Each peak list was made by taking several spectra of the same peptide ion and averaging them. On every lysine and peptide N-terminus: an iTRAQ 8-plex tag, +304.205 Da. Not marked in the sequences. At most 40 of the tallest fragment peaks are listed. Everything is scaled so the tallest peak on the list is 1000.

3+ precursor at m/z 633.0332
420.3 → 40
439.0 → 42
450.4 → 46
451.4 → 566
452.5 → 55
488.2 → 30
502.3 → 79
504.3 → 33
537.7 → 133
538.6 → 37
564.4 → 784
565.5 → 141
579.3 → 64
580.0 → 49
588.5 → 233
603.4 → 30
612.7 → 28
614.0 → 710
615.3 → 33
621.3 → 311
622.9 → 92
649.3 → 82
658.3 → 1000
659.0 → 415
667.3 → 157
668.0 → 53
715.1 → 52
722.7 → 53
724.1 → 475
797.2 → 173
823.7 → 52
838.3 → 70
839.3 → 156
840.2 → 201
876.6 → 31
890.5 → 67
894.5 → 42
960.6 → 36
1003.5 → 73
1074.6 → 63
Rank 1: GLQN(+0.98)GDIATSAIK
Probability correct: 0.95
Other possibilities: none found
PTMs: deamidation on N4
Molecular formula: C68[13C]14H141N21[15N]2O27
Explained intensity: 61%
Cleavages seen: 7 of 12
Protein match: Ferredoxin-dependent glutamate synthase 1, chloroplastic/mitochondrial (GLU1, Q9ZNZ7)
Order taken from the database: G1-Q3, N4-D6, S10-A11
Interpreted peaks:
658.3	b11-H2O++
564.4	y2
451.4	y1
724.1	b12++
588.5	b9++
667.3	b11++
565.5	y2 13C
537.7	b8++
622.9	b10-H2O++
502.3	b7++
1003.5	b7
890.5	b6
579.3	b9-H2O++
1074.6	b8
452.5	y1 13C
894.5	y6
504.3	y7++
876.6	y6-H2O
603.4	b3

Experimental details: In terms of species, the sample is from Arabidopsis thaliana. Fragmentation: CID. Fragment m/z values are accurate only to about 0.5.